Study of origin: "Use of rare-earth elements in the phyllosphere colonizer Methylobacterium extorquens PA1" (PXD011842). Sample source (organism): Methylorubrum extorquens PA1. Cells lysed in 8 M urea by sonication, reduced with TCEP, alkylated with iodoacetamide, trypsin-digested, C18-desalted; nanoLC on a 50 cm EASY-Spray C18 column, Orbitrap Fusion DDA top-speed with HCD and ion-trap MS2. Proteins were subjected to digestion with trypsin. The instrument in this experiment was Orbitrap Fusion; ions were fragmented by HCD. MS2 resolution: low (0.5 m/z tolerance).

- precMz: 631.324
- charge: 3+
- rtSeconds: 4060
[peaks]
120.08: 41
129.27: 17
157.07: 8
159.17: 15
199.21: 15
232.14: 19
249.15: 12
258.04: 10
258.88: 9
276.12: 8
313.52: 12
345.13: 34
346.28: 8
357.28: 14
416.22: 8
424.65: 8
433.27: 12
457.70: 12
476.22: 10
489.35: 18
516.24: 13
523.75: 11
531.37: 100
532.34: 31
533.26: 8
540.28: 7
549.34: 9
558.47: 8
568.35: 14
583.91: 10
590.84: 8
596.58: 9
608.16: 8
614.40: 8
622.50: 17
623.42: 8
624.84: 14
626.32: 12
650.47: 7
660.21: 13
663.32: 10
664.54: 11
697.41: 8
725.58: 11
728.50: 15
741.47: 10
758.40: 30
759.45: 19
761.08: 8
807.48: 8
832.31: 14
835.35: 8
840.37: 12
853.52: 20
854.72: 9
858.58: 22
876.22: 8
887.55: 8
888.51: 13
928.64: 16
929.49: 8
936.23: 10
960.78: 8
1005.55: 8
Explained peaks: 232.14 -> y2 +GR; 345.13 -> y3 +L; 531.37 -> y4 +W; 758.40 -> y6 +QV; 887.55 -> y7 +E; 199.21 -> b2 +VV; 614.40 -> b6; 858.58 -> b8 +ED; 1005.55 -> b9 +F; 157.07 -> y1-H2O; 741.47 -> y6-NH3; 120.08 -> imm(F); 159.17 -> imm(W); 532.34 -> y4 13C; 759.45 -> y6 13C
Sequence: VVKESAEDFEQVWLGR
Match confidence: secure
PTMs: none
Calculated monoisotopic mass: 1890.9476 Da
Matched intensity: 41%
Bonds covered: 8 of 15
Protein's organism: Methylorubrum extorquens
Order not shown by the fragments: K3-A6, E7-D8, Q11-V12, G15-R16